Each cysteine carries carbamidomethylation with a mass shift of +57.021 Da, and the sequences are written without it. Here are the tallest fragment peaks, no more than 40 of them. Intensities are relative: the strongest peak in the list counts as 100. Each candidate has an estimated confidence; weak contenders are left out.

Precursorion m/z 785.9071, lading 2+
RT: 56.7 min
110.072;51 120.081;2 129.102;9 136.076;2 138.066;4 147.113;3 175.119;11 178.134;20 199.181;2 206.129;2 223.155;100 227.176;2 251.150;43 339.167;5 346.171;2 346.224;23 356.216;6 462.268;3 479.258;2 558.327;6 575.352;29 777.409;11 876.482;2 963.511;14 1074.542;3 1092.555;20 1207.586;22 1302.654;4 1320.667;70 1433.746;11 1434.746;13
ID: HILDESVSDIVTSR
Probability correct: 85%
Alternatives: HLLDESVSDIVTSR [10%]
These differ only by I and L, which have the same mass.
Chemical formula: C66H111N19O25
Calculated mass: 1569.7999 Da
Precursor error: -0.1 ppm
Matched intensity: 89%
Backbone bonds with an ion: 10 of 13
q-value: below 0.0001
Order not fixed by the main ion series: S8-D9, V11-S13
Labelled peaks (top candidate): 223.155 [a2], 1320.667 [y12], 110.072 [imm(H)], 251.150 [b2], 575.352 [y5], 346.224 [b3-18], 1207.586 [y11], 1092.555 [y10], 963.511 [y9], 1434.746 [y13 isotope], 1433.746 [y13], 777.409 [y7], 175.119 [y1], 558.327 [y5-17], 1302.654 [y12-18], 462.268 [y4], 1074.542 [y10-18], 876.482 [y8], 199.181 [IL-28 internal], 479.258 [b4], 227.176 [IL internal], 346.171 [y3-17]

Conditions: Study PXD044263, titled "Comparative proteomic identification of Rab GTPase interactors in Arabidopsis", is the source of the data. Organism: Arabidopsis thaliana. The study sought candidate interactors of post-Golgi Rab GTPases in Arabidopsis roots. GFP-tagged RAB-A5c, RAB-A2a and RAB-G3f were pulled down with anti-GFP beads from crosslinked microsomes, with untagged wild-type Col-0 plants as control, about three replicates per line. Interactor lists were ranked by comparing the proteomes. Recorded for this sample: strain: Col-0; material: roots; treatment: naphthyl acetic acid; dose: 5 µM; time: 3 days after treatment (17 days growth); medium: 0.3x Murashige and Skoog, 1% sucrose, liquid; extract: anti-GFP co-immunoprecipitation of crosslinked microsomes. Protease for the digest: trypsin. Analysis was carried out on Q Exactive.